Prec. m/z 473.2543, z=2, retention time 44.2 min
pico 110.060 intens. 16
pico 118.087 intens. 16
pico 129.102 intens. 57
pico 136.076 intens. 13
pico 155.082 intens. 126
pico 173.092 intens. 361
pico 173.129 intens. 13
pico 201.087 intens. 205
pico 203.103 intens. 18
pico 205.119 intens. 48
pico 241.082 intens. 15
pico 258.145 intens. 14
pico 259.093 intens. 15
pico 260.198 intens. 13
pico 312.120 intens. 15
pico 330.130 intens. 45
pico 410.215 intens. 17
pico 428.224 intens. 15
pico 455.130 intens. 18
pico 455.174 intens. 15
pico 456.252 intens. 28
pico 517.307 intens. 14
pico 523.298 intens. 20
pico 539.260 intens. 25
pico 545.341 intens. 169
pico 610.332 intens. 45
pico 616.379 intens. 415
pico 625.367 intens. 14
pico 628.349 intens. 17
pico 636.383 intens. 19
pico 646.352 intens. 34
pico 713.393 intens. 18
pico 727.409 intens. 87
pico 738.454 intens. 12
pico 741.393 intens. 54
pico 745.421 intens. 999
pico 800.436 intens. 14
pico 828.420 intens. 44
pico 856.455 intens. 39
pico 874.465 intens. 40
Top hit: AEEAARLSV
Match confidence: 99%
Elemental formula: C39H68N12O15 | Monoisotopic mass: 944.4927 Da | Precursor mass error: +1.4 ppm | Bond coverage: 6 of 8 | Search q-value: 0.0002 | Neutral mass: 944.494 Da | Order not fixed by the main ion series: A5-L7
Peak identities: 118.087 is y1+ | 205.119 is y2+ | 545.341 is y5+ | 616.379 is y6+ | 745.421 is y7+ | 874.465 is y8+ | 201.087 is b2+ | 330.130 is b3+ | 741.393 is b7+ | 828.420 is b8+ | 727.409 is y7-H2O+ | 856.455 is y8-H2O+ | 312.120 is b3-H2O+ | 173.092 is a2+ | 713.393 is a7+ | 241.082 is int EE-H2O | 259.093 is int EE | 428.224 is int EAAR

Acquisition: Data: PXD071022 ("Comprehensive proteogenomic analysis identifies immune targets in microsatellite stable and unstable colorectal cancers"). The sample material stems from Homo sapiens. The sample: material: primary tumor tissue (large intestine); clinical group: mucinous adenocarcinoma; extract: HLA class I peptides (W6/32 immunoprecipitation). Proteolytic digestion was not part of the sample preparation. Measured on Orbitrap Ascend.